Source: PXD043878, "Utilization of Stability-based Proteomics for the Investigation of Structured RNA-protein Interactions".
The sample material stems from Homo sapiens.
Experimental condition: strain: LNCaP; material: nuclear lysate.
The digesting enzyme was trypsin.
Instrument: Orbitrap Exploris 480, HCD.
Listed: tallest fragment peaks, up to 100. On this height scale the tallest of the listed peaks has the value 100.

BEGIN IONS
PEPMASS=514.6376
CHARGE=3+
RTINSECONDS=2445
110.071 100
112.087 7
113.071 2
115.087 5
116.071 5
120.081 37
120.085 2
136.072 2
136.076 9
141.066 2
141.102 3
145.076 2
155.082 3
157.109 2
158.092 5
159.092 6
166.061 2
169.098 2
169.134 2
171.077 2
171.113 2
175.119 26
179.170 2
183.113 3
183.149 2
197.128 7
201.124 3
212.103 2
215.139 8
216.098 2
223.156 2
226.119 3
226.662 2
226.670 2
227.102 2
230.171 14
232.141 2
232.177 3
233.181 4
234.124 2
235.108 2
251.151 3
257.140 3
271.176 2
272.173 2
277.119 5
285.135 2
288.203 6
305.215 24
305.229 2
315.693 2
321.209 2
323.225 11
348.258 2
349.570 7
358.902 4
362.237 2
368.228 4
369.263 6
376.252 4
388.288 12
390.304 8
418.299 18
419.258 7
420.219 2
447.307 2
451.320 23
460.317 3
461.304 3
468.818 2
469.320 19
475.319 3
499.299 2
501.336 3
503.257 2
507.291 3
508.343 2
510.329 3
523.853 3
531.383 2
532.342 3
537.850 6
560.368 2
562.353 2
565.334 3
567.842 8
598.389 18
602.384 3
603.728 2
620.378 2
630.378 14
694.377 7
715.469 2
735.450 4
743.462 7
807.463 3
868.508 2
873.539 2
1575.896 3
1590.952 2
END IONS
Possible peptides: {"[+304.2071]-LM[+15.9949]ELHFK[+304.2071]": "99%"}
Calculated mass: 1540.8933 Da | Cleavages seen: 6 of 6 | Organism: Homo sapiens
What each peak is: immonium H 110.071 | immonium F 120.081 | tag ion 305.215 | y1 451.320 | b1 418.299 | y2 598.389 | b3-CH4SO 630.378 | a1 390.304 | b3 694.377 | b4-CH4SO 743.462 | y3++ 368.228 | y3 735.450 | b2-CH4SO 501.336 | b2 565.334 | b4 807.463